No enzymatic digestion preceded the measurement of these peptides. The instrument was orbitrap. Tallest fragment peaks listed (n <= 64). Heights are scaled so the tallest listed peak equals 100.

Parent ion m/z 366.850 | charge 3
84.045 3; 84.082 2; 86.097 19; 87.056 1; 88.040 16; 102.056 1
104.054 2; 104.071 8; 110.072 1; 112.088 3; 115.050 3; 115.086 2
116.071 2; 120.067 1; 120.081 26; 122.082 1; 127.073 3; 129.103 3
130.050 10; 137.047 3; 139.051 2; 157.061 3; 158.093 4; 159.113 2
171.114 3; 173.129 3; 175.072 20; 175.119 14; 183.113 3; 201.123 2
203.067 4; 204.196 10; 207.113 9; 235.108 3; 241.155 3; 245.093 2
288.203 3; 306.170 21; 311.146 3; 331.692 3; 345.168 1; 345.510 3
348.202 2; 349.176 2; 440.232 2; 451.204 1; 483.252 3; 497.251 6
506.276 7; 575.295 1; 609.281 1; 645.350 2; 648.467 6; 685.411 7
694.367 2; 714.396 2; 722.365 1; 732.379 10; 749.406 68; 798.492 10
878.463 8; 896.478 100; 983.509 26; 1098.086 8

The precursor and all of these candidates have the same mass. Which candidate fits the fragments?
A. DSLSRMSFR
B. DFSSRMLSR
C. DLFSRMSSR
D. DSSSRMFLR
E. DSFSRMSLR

Result: E, DSFSRMSLR.

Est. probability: 0.99
Peak assignments: 86.097 imm(L/I); 88.040 a1; 104.054 imm(M); 112.088 imm(R-NH3); 120.081 imm(F); 158.093 y1-NH3; 173.129 int(SL-CO); 175.072 a2; 175.119 y1; 183.113 int(SL-H2O); 201.123 int(SL); 203.067 b2; 207.113 int(SF-CO); 235.108 int(SF); 288.203 y2; 331.692 y5 2+; 440.232 y7-NH3 2+; 483.252 y8-H2O 2+; 506.276 y4; 645.350 y5-NH3; 732.379 y6-NH3; 749.406 y6; 878.463 y7-H2O; 896.478 y7; 983.509 y8